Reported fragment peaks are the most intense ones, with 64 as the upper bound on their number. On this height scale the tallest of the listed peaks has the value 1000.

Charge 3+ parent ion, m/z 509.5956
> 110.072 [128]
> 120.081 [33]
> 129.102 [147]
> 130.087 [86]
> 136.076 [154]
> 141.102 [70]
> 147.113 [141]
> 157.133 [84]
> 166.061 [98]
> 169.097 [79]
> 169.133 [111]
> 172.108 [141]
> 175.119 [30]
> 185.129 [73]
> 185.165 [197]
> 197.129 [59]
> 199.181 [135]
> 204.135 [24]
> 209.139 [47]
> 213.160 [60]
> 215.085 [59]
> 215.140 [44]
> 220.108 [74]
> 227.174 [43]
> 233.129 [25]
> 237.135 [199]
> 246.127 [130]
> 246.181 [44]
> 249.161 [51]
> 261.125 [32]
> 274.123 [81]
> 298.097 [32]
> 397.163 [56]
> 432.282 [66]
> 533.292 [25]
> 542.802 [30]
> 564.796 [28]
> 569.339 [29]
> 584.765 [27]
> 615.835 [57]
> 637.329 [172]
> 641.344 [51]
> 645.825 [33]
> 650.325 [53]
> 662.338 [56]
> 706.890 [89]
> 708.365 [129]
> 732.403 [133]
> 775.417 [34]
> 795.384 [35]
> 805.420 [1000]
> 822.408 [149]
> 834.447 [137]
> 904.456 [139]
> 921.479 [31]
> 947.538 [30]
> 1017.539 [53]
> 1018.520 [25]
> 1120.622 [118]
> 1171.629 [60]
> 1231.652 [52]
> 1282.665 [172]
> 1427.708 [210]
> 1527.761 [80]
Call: VHC(cam)LLGDYHTALK
Confidence: 99%
Formula: C68H107N19O19S | Precursor error: -4.0 ppm | Bond coverage: 9 of 12 | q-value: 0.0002 | Residues whose order the peaks leave open: G6-D7, T10-L12
Fragment matches: 147.113 is y1, 432.282 is y4, 569.339 is y5, 732.403 is y6, 904.456 is y8, 1017.539 is y9, 645.825 is y11++, 1427.708 is y12, 237.135 is b2, 397.163 is b3, 795.384 is b7, 129.102 is y1-H2O, 130.087 is y1-NH3, 662.338 is b6-H2O, 209.139 is a2, 110.072 is imm. H, 136.076 is imm. Y

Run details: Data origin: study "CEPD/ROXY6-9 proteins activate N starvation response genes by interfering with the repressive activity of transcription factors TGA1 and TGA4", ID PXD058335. Sample: Arabidopsis thaliana. Sample conditions: strain: Col-0; material: root; treatment: biotin 150 µM, 1 h; extract: streptavidin pull-down of biotinylated proteins. The proteins were cleaved with trypsin. The peptides were measured on Q Exactive HF. The peak lists were processed by MaxQuant, which moves fragments of known charge to their 1+ m/z.